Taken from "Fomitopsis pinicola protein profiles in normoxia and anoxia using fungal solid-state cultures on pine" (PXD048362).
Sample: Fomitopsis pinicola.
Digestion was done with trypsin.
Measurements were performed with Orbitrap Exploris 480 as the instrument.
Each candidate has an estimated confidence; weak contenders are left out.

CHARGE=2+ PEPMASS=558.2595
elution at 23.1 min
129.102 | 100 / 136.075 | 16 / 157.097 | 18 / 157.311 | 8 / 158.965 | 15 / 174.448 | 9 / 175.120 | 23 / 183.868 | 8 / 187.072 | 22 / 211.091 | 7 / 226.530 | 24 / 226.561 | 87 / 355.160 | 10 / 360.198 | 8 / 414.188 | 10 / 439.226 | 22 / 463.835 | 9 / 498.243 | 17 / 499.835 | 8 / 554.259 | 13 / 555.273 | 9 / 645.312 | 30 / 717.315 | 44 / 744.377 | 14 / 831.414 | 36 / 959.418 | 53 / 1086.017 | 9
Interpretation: GVGGQYDYTR
Confidence: secure
Runners-up: n/a
Modified residues: none; Calculated monoisotopic mass: 1114.5043 Da; Cleavages seen: 5 of 9; Measured neutral mass: 1114.504 Da; Order taken from the database: G1-V2, G3-Q5, Y8-T9
Interpreted peaks: 129.102 a2 | 136.075 Imm-Y | 157.097 b2 | 175.120 y1 | 414.188 y6-18^2 | 439.226 y3 | 554.259 y4 | 717.315 y5 | 959.418 y8